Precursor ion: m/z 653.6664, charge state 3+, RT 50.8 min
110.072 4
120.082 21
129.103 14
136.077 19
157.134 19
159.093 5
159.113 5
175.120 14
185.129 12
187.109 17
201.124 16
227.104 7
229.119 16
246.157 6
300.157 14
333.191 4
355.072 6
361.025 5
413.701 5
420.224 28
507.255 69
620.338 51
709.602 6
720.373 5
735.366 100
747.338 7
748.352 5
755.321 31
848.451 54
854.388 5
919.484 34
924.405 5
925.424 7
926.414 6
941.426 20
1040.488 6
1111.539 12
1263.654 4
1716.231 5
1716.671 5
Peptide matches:
1. VSPENGLEDVAIDLSSSAR (99%)
Elemental formula: C81H135N23O33 | Calculated monoisotopic mass: 1957.9593 Da | Share of listed intensity explained: 76% | Taxon: Homo sapiens | Observed mass: 1957.977 Da | Order not shown by the fragments: V1-S2, P3-D9
Fragment annotation:
ion	m/z
y7	735.366
y5	507.255
y8	848.451
y6	620.338
y9	919.484
y4	420.224
b9	941.426
internal-AI-CO	157.134
b2	187.109
internal-ID	229.119
internal-LS	201.124
y1	175.120
internal-GLE	300.157
b11	1111.539
internal-AI	185.129
internal-PE	227.104
b10	1040.488
y2	246.157
b9-NH3	924.405
a2	159.113
y3	333.191

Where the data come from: This sample is of Homo sapiens origin. Proteins were digested with trypsin. Frag. method: HCD.